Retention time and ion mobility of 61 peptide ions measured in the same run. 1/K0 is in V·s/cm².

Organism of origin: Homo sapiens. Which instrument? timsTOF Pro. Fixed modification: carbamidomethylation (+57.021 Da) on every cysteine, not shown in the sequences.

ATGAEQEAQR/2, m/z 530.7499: 1.2 min, 1/K0 0.837
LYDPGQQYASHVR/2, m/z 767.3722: 36.0 min, 1/K0 1.048
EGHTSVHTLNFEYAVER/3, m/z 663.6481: 45.3 min, 1/K0 0.865
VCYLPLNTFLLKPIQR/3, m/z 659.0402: 86.6 min, 1/K0 0.968
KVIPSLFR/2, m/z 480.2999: 43.4 min, 1/K0 0.841
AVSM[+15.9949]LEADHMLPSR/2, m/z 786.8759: 44.2 min, 1/K0 1.069
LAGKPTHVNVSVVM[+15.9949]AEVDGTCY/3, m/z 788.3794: 55.8 min, 1/K0 0.930
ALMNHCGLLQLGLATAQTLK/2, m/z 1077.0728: 80.9 min, 1/K0 1.271
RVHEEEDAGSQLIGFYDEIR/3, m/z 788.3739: 66.4 min, 1/K0 0.935
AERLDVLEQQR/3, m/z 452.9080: 56.6 min, 1/K0 0.780
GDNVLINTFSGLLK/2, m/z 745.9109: 95.2 min, 1/K0 1.010
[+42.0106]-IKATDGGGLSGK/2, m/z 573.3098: 42.9 min, 1/K0 0.897
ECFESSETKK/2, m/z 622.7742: 10.1 min, 1/K0 0.895
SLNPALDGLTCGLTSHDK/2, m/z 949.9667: 61.8 min, 1/K0 1.231
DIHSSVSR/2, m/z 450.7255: 7.7 min, 1/K0 0.790
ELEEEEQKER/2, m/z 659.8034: 14.7 min, 1/K0 0.956
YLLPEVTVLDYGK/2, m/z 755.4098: 83.6 min, 1/K0 1.047
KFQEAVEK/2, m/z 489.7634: 13.0 min, 1/K0 0.835
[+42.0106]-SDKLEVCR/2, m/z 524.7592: 19.3 min, 1/K0 0.862
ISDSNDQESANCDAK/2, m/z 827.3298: 16.9 min, 1/K0 1.015
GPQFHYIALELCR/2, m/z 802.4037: 62.6 min, 1/K0 1.078
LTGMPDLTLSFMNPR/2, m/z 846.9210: 89.9 min, 1/K0 1.077
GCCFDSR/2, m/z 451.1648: 15.3 min, 1/K0 0.791
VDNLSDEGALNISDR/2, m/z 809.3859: 50.9 min, 1/K0 1.052
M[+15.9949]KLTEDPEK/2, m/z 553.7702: 15.1 min, 1/K0 0.868
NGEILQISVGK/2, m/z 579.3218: 53.3 min, 1/K0 0.900
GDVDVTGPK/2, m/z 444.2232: 22.0 min, 1/K0 0.767
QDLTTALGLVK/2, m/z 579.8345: 66.2 min, 1/K0 0.918
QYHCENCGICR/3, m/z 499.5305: 17.8 min, 1/K0 0.771
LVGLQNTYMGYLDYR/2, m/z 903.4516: 78.5 min, 1/K0 1.127
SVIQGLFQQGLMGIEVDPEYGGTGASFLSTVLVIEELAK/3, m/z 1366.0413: 114.5 min, 1/K0 1.209
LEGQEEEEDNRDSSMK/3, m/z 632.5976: 21.0 min, 1/K0 0.880
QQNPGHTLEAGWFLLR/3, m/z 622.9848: 73.0 min, 1/K0 0.845
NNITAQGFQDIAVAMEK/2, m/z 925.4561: 75.2 min, 1/K0 1.125
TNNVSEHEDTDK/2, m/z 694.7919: 0.1 min, 1/K0 0.935
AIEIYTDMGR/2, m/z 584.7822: 50.0 min, 1/K0 0.929
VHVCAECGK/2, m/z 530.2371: 6.6 min, 1/K0 0.841
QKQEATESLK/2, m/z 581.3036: 2.5 min, 1/K0 0.910
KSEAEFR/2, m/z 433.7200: 0.1 min, 1/K0 0.802
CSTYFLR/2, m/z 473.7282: 39.3 min, 1/K0 0.832
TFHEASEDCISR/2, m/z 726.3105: 25.1 min, 1/K0 0.976
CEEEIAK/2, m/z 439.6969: 12.1 min, 1/K0 0.827
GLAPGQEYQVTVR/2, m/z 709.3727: 44.7 min, 1/K0 0.974
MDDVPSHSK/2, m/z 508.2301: 9.3 min, 1/K0 0.843
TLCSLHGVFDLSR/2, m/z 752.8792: 60.1 min, 1/K0 1.062
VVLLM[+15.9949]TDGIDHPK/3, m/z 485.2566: 45.3 min, 1/K0 0.790
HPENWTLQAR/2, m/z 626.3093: 28.9 min, 1/K0 0.919
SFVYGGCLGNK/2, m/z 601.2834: 42.3 min, 1/K0 0.931
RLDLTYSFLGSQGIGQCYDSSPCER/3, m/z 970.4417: 74.0 min, 1/K0 1.020
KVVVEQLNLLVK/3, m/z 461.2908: 58.9 min, 1/K0 0.795
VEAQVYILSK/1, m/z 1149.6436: 49.3 min, 1/K0 0.902
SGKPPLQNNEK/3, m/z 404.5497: 2.3 min, 1/K0 0.779
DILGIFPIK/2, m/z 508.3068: 90.9 min, 1/K0 0.845
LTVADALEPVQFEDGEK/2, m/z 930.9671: 75.0 min, 1/K0 1.142
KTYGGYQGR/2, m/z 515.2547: 2.7 min, 1/K0 0.852
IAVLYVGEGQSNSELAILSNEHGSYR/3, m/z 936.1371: 73.8 min, 1/K0 1.149
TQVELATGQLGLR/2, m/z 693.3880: 56.6 min, 1/K0 1.004
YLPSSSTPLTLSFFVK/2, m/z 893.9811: 92.0 min, 1/K0 1.113
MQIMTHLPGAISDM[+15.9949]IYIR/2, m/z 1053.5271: 75.6 min, 1/K0 1.270
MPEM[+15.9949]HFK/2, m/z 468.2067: 17.0 min, 1/K0 0.820
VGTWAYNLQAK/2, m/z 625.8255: 48.9 min, 1/K0 0.935